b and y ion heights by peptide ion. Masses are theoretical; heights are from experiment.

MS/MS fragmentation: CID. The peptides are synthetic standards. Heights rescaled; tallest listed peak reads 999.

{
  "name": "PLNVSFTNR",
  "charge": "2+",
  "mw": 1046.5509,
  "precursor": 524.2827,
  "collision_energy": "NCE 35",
  "mz": [211.144, 289.162, 325.187, 390.210, 424.255, 475.756, 511.287, 537.278, 624.310, 658.356, 723.378, 837.421, 950.505],
  "h": [200, 30, 340, 100, 310, 30, 80, 240, 999, 20, 310, 979, 90],
  "assignment": ["b2", "y2", "b3", "y3", "b4", "y8^2+", "b5", "y4", "y5", "b6", "y6", "y7", "y8"]
}

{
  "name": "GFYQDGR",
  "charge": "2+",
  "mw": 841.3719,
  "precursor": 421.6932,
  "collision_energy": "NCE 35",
  "mz": [205.097, 232.140, 319.648, 347.167, 368.160, 393.182, 475.226, 496.219, 611.246, 638.289],
  "h": [300, 100, 659, 210, 190, 30, 390, 70, 50, 999],
  "assignment": ["b2", "y2", "y5^2+", "y3", "b3", "y6^2+", "y4", "b4", "b5", "y5"]
}

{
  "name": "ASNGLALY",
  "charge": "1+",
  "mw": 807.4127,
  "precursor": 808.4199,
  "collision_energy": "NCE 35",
  "mz": [366.202, 443.225, 479.286, 514.262, 536.308, 627.346, 650.351, 737.383],
  "h": [21, 128, 287, 330, 11, 999, 85, 11],
  "assignment": ["y3", "b5", "y4", "b6", "y5", "b7", "y6", "y7"]
}

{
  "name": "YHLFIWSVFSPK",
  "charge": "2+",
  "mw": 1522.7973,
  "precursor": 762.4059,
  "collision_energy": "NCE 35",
  "mz": [244.166, 301.130, 331.198, 414.214, 478.266, 561.282, 577.334, 664.366, 674.366, 680.874, 850.446, 860.445, 947.477, 963.530, 1046.546, 1110.598, 1193.614, 1223.682, 1280.646],
  "h": [30, 490, 90, 440, 50, 150, 40, 180, 330, 250, 529, 130, 30, 350, 40, 799, 180, 999, 90],
  "assignment": ["y2", "b2", "y3", "b3", "y4", "b4", "y5", "y6", "b5", "y11^2+", "y7", "b6", "b7", "y8", "b8", "y9", "b9", "y10", "b10"]
}